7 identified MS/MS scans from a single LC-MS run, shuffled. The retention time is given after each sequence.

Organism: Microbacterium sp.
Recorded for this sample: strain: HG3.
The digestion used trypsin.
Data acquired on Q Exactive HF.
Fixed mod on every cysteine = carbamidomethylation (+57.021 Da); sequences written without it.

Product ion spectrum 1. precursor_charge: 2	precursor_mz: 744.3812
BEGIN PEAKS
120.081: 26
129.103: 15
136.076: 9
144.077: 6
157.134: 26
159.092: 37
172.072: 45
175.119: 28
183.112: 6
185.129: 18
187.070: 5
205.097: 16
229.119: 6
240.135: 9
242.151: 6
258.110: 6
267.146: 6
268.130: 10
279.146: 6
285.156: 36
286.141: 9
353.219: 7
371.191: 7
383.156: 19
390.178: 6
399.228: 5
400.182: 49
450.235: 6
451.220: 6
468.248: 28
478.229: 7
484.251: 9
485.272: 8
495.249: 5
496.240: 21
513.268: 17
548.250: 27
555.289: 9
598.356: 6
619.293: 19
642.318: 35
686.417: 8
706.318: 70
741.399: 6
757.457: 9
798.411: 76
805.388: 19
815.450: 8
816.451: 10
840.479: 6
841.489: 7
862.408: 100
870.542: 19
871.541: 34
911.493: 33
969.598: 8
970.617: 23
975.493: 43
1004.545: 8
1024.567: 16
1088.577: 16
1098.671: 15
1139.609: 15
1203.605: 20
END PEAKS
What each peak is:
ion	m/z
a2	144.08
b2	172.07
internal LD	229.12
b3-H2O	267.15
b3-NH3	268.13
b3	285.16
internal GLD	286.14
b4-NH3	383.16
b4	400.18
y4-CH4SO	484.25
a5	485.27
b5-NH3	496.24
b5	513.27
y4	548.25
y5-CH4SO	555.29
y5	619.29
y6-CH4SO	642.32
y6	706.32
y8-CH4SO	798.41
y7	805.39
y8	862.41
y9-CH4SO	911.49
y9	975.49
y10	1088.58
y11-CH4SO	1139.61
y11	1203.61
Peptide candidates:
- NGLDLLGVSAPERM[Oxidation], probability 0.99
tR = 73.5 min

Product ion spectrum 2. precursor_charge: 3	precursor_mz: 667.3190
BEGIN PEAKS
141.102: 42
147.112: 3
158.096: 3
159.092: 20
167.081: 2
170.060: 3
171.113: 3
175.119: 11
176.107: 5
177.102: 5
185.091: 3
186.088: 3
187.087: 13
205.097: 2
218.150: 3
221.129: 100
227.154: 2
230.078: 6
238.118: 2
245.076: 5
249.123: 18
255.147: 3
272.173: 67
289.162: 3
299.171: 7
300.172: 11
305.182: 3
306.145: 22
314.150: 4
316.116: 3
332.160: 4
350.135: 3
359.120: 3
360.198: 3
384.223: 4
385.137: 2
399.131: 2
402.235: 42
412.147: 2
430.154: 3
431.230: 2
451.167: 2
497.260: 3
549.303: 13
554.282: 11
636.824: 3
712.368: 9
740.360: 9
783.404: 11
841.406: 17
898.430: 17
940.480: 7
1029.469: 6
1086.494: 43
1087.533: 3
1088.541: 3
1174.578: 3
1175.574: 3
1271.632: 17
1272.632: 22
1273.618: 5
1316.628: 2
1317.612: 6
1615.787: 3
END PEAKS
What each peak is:
ion	m/z
imm W	159.09
y1	175.12
internal GGD	230.08
a2	272.17
y2	289.16
b2	300.17
internal PSF-H2O	314.15
internal DEA	316.12
internal PSF	332.16
internal GGDE	359.12
y3	360.20
internal PSFV	431.23
y4	497.26
y5	554.28
y6	740.36
y7	841.41
y8	940.48
y9	1087.53
y9 iso1	1088.54
y10	1174.58
y10 iso1	1175.57
y11	1271.63
y11 iso1	1272.63
Peptide candidates:
- LWGGDEAPSFVTWGHANR, probability 0.98
Probable co-eluting peptide: TFGMDAYFPSAK/2 at m/z 667.81, with y1 147.11, y2 218.15, b2 249.12, y3 305.18, b3 306.15, y4 402.24, y5 549.30, y6 712.37, y7 783.40, y8 898.43, y9 1029.47, y10 1086.49
tR = 73.6 min

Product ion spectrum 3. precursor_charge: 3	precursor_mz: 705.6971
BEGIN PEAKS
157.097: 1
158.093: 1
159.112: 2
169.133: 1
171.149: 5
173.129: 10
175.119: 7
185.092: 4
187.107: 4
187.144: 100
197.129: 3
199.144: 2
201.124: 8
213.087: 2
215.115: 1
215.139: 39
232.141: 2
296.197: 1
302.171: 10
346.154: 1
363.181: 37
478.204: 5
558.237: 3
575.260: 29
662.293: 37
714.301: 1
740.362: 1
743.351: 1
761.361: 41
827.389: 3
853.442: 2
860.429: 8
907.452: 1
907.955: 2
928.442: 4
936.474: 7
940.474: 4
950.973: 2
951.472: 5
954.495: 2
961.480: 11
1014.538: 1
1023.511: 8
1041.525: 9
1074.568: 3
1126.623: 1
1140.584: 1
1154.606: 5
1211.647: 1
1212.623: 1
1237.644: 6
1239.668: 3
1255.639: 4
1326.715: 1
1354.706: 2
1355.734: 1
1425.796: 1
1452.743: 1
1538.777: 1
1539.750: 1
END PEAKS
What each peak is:
ion	m/z
internal SP-CO	157.10
y1-NH3	158.09
internal VS-CO	159.11
internal VV-CO	171.15
internal LS-CO	173.13
y1	175.12
internal SP	185.09
internal VS	187.11
a2	187.14
b2-H2O	197.13
internal VV	199.14
internal LS	201.12
internal PD	213.09
y2-NH3	215.12
b2	215.14
y2	232.14
b3	302.17
y3-NH3	346.15
y3	363.18
y4	478.20
y5-NH3	558.24
y5	575.26
y6	662.29
internal PEDREI	740.36
y7-H2O	743.35
y7	761.36
y8	860.43
y16^2+	907.45
y16^2+ iso1	907.96
b8	928.44
y17^2+	950.97
y9	961.48
b9-H2O	1023.51
b9	1041.53
y10	1074.57
b10	1154.61
b11-H2O	1237.64
b11	1255.64
b12	1354.71
Peptide candidates:
- TLSPEDREILTVVSPDMGR, probability 0.99
tR = 73.0 min

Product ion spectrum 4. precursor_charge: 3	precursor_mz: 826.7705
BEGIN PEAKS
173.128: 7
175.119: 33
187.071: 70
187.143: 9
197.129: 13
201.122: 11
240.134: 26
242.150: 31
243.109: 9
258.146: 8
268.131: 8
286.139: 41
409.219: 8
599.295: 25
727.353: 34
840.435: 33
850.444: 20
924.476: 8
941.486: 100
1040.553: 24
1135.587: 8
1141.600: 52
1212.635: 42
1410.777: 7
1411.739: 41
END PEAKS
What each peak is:
ion	m/z
internal TV-CO	173.13
y1	175.12
b2	187.07
internal VP	197.13
internal TV	201.12
internal LQ	242.15
internal NQ	243.11
a3	258.15
b3-H2O	268.13
b3	286.14
y4	599.30
y5	727.35
y6	840.44
b9	924.48
y7	941.49
y8	1040.55
y9	1141.60
y10	1212.64
Peptide candidates:
- EGVPVKAENQTLATVTLQNYFR, probability 0.99
tR = 78.3 min

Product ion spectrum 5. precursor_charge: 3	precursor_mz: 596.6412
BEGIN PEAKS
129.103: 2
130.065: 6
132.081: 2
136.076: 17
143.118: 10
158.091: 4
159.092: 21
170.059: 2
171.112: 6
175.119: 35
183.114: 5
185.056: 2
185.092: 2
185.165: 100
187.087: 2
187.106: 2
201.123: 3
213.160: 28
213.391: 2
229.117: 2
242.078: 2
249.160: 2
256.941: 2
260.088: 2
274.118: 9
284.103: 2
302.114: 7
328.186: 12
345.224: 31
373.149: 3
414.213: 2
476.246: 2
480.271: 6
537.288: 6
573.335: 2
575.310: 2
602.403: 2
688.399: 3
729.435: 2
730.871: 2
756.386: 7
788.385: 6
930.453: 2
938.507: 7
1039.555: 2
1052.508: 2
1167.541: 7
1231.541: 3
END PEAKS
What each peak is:
ion	m/z
internal AV-CO	143.12
y1-NH3	158.09
imm W	159.09
internal AV	171.11
y1	175.12
a2	185.17
internal LD-CO	201.12
b2	213.16
internal LD	229.12
internal DW-CO	274.12
internal DW	302.11
b3	328.19
y3	345.22
internal DWA	373.15
y5	573.34
p-CH4SO^3+	575.31
y6	729.44
y12^2+	730.87
y13-CH4SO^2+	756.39
y13^2+	788.39
y8-NH3	938.51
y9-NH3	1039.56
Peptide candidates:
- VLDWAM[Oxidation]TPERLDAVR, probability 0.99
tR = 63.0 min

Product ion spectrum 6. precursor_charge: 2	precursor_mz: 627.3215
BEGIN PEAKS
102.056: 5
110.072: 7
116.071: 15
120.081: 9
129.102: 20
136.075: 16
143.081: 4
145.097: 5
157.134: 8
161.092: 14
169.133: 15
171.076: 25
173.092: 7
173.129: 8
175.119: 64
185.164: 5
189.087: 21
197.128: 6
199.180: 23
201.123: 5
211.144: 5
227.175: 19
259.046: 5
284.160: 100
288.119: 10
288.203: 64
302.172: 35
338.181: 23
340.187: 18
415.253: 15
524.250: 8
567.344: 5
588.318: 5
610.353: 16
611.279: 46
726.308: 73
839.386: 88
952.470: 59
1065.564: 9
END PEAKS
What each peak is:
ion	m/z
imm E	102.06
imm Y	136.08
a2	161.09
b2-H2O	171.08
y1	175.12
b2	189.09
internal LL-CO	199.18
internal LL	227.18
b3-H2O	284.16
b3	302.17
y2	338.18
b4	415.25
y4	524.25
y5	611.28
y6	726.31
y7	839.39
y8	952.47
y9	1065.56
Peptide candidates:
- STLLLDSGEYR, probability 0.99
tR = 53.0 min

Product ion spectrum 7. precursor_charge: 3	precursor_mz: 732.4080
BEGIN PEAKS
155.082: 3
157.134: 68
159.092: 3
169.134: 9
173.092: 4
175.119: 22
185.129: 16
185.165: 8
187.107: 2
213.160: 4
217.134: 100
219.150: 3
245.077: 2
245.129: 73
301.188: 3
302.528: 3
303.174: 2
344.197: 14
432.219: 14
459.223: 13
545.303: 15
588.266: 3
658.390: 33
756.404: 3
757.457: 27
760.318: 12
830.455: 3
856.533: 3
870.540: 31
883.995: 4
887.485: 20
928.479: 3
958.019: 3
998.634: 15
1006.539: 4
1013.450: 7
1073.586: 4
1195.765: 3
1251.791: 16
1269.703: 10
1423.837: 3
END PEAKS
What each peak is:
ion	m/z
internal GP	155.08
a2	157.13
y1	175.12
b2	185.13
internal LV-CO	185.17
internal LV	213.16
internal PF-CO	217.13
internal DE	245.08
internal PF	245.13
internal PFV	344.20
y3	432.22
internal PFVD	459.22
y4	545.30
internal PFVDE	588.27
y5	658.39
y6	757.46
y7	870.54
y16^2+	884.00
y8	998.63
y11	1251.79
y13	1423.84
Peptide candidates:
- AIPFVDEGDGPVKLVLIQER, probability 0.99
tR = 92.8 min